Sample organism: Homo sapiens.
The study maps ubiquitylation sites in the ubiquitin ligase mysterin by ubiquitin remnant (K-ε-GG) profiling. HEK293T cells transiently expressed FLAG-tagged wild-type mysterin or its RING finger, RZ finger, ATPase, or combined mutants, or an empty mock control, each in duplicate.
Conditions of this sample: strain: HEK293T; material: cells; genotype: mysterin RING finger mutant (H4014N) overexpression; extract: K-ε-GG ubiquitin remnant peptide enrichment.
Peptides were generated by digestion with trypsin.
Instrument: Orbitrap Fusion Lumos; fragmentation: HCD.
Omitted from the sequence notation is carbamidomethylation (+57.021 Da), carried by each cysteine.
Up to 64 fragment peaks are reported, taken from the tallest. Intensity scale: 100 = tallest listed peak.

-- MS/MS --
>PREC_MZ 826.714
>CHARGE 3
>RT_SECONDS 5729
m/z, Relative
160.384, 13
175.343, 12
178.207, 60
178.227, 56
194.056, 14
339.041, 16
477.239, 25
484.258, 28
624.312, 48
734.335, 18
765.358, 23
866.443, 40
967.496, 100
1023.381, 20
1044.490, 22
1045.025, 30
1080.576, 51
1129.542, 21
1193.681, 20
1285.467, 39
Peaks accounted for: y(4) (477.239); y(7)^2 (484.258); y(5) (624.312); y(6) (866.443); y(7) (967.496); b(9) (1023.381); y(8) (1080.576); y(9) (1193.681); b(11) (1285.467)
Suggested sequence: APSSDEECFFDLLTK[+114.0429]FQSSR, probability 0.90
PTMs: a diglycine remnant of ubiquitin on K15 | Chemical formula: C107H160N28O38S | Intensity explained: 57% | Backbone bonds with an ion: 7 of 19 | Protein: G-protein-signaling modulator 1 (GPSM1, Q86YR5) | Species: Homo sapiens | Residues the ladder does not order: A1-F9, F10-D11, Q17-R20